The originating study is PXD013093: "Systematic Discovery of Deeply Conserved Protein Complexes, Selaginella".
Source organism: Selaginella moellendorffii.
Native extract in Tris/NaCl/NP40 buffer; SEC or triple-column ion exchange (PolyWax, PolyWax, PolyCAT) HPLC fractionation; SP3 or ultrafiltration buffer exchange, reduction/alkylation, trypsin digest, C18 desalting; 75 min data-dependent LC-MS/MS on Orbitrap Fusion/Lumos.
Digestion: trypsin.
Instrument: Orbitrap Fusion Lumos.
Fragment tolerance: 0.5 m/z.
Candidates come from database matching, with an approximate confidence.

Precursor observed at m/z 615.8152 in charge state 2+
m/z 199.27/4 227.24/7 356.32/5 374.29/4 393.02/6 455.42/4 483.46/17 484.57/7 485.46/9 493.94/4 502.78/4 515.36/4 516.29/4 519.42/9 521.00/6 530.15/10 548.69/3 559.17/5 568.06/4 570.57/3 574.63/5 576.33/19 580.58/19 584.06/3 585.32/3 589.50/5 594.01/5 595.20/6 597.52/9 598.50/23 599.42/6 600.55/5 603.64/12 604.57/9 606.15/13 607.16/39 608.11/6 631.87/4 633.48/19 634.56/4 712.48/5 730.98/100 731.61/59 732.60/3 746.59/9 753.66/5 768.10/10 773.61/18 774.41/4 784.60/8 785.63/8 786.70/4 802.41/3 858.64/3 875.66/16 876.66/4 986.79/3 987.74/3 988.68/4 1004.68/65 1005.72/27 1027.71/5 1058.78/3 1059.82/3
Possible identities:
#1 LIEELNGEEGK - 0.99
Mass error: +1.5 ppm
Bond coverage: 6 of 10
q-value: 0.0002
Precursor neutral mass: 1229.616 Da
Order not shown by the fragments: G7-E9, G10-K11
Labelled peaks: 199.27 a2+, 356.32 b3+, 485.46 b4+, 519.42 y5+, 570.57 a5+, 580.58 b5-H2O+, 598.50 b5+, 599.42 b5+ M+1, 607.16 precursor-H2O++, 633.48 y6+, 634.56 y6+ M+1, 712.48 b6+, 746.59 y7+, 858.64 y8-NH3+, 875.66 y8+, 876.66 y8+ M+1, 1004.68 y9+, 1005.72 y9+ M+1, 1027.71 b9+